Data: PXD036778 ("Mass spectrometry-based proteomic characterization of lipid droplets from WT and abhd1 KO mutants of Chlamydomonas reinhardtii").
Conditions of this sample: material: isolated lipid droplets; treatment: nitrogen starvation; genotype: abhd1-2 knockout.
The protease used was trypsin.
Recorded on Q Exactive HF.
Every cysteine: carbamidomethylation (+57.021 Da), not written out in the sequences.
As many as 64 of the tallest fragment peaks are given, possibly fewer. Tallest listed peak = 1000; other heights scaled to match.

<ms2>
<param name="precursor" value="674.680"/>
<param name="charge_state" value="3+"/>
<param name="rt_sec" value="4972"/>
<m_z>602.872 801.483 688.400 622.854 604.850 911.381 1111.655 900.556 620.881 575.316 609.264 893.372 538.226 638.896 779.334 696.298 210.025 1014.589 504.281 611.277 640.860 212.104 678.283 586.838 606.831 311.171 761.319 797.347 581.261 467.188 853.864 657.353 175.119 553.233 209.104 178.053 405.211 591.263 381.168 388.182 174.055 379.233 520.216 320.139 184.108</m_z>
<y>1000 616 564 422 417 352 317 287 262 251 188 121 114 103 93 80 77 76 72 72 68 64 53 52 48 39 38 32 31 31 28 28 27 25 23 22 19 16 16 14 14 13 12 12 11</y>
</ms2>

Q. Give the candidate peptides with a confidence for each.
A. HAEEAASTNPNVILAVTER (high)

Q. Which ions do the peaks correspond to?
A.
801.483  y(7)
688.400  y(6)
911.381  b(9)
1111.655  y(10)
900.556  y(8)
575.316  y(5)
609.264  b(6)
893.372  b(9)-H2O
538.226  b(5)
779.334  b(8)-H2O
696.298  b(7)
1014.589  y(9)
504.281  y(4)
611.277  b(12)++
212.104  internal NP
678.283  b(7)-H2O
311.171  internal PNV
797.347  b(8)
467.188  b(4)
175.119  y(1)
553.233  b(11)-NH3++
209.104  b(2)
405.211  y(3)
591.263  b(6)-H2O
388.182  y(3)-NH3
520.216  b(5)-H2O
320.139  b(3)-H2O
184.108  internal NP-CO

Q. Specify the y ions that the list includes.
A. y1, y3, y4, y5, y6, y7, y8, y9 and y10.

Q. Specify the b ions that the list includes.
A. b2, b4, b5, b6, b7, b8, b9 and b12.

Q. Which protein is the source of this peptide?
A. AB hydrolase-1 domain-containing protein (CHLRE_12g532200v5, A0A2K3D4X5), residues 420 to 438.

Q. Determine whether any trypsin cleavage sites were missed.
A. Missed sites: 0.